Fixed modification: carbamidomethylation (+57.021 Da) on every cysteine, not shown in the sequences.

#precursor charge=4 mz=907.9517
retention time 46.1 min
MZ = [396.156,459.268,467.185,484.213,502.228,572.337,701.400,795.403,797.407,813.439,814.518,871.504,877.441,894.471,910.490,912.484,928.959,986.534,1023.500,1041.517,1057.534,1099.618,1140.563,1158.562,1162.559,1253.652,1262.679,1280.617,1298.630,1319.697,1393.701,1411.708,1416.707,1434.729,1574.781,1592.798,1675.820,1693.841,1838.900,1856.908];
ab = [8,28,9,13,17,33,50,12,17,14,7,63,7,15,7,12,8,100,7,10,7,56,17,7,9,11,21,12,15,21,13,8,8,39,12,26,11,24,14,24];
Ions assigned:
y9 986.53
y8 871.50
y10 1099.62
y6 701.40
y13 1434.73
y4 459.27
y15 1592.80
y17 1856.91
y16 1693.84
y12 1319.70
y11 1262.68
b5 502.23
b9-H2O 894.47
b12 1298.63
y17-H2O 1838.90
b5-H2O 484.21
b13-H2O 1393.70
b8-H2O 795.40
b9 912.48
b12-H2O 1280.62
y15-H2O 1574.78
b10 1041.52
y17^2+ 928.96
b13 1411.71
y13-H2O 1416.71
Likeliest peptide: QSQSAPLTVEEQIM[Oxidation]TIYTGTN[Deamidated]GYLDGLEIGQVR [98%]
Formula: C156H250N40O57S | Monoisotopic mass: 3627.7614 Da | Matched intensity: 78% | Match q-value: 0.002 | Measured neutral mass: 3627.778 Da

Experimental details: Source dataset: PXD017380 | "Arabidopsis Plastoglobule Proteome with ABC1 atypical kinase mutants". The sample was sourced from Arabidopsis thaliana. The digestion used trypsin. Instrument: Q Exactive.